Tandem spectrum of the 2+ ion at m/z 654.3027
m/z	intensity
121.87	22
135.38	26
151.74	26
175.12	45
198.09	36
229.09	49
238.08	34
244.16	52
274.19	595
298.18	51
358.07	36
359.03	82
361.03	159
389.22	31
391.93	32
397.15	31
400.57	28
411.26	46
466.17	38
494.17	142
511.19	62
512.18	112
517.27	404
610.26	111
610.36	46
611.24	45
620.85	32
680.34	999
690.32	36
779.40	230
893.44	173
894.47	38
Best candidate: EGGGNNVYGADVR (confidence 0.99)
Modified residues: none
Formula: C53H82N18O21
Theoretical neutral mass: 1306.5902 Da
Precursor error: +0.5 ppm
Backbone bonds with an ion: 7 of 12
Protein match: Glutathione synthetase (LOC113494305, A0A7E5VJC9)
Protein's organism: Trichoplusia ni
Fragment ions:
m/z 680.34: y_6
m/z 274.19: y_2
m/z 517.27: y_5
m/z 779.40: y_7
m/z 893.44: y_8
m/z 512.18: b_6-NH3
m/z 610.26: b_7-H2O
m/z 511.19: b_6-H2O
m/z 229.09: internal NN
m/z 175.12: y_1
m/z 611.24: b_7-NH3
m/z 389.22: y_3
m/z 397.15: b_5-H2O

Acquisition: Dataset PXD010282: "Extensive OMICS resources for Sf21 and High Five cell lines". The study's record names Spodoptera frugiperda and Trichoplusia ni. Experimental condition: strain: High Five; material: cells; extract: tryptic peptides, high pH reversed-phase prefractionated; method: MaxQuant Andromeda peak list, HCD FTMS. The protease used was trypsin. Where isotope peaks gave a fragment's charge, it was converted to its singly charged m/z.